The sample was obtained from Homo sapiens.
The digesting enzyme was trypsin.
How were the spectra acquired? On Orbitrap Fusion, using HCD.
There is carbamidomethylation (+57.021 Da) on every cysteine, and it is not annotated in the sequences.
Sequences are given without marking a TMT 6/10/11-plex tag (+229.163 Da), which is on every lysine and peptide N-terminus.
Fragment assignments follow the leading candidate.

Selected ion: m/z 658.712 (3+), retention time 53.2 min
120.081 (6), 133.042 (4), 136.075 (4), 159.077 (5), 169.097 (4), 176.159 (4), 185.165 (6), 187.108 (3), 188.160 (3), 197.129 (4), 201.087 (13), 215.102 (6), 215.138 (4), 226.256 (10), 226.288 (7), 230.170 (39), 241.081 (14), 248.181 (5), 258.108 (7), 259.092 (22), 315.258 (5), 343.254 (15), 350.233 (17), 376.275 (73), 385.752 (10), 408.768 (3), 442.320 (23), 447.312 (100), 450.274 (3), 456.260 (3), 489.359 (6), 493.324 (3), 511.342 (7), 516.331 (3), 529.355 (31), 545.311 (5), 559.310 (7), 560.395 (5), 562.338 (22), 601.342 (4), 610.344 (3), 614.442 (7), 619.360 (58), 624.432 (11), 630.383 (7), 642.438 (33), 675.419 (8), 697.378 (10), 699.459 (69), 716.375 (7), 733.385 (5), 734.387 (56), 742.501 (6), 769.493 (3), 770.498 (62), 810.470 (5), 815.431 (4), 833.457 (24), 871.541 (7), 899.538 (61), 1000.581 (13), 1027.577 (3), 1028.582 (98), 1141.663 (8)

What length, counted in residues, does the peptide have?
The peptide is 15 residues long.

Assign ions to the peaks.
376.275 = y1+ | 447.312 = y2+ | 562.338 = y3+ | 619.360 = y4+ | 734.387 = y5+ | 833.457 = y6+ | 343.254 = b1+ | 442.320 = b2+ | 529.355 = b3+ | 642.438 = b4+ | 699.459 = b5+ | 770.498 = b6+ | 899.538 = b7+ | 1028.582 = b8+ | 1141.663 = b9+ | 545.311 = y3-NH3+ | 716.375 = y5-H2O+ | 511.342 = b3-H2O+ | 624.432 = b4-H2O+ | 315.258 = a1+ | 614.442 = a4+ | 742.501 = a6+ | 871.541 = a7+ | 1000.581 = a8+ | 169.097 = int VS-H2O | 187.108 = int VS | 201.087 = int AE | 215.102 = int VD | 241.081 = int EE-H2O | 258.108 = int GAE | 259.092 = int EE | 230.170 = whole tag

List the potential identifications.
LVSIGAEEIVDGN[Deamidated]AK
Estimated confidence: 99%

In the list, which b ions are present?
b1, b2, b3, b4, b5, b6, b7, b8 and b9.

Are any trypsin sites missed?
No missed sites.

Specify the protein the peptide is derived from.
Alpha-actinin-4 (ACTN4, O43707), residues 126 to 140.

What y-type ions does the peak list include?
y1, y2, y3, y4, y5 and y6.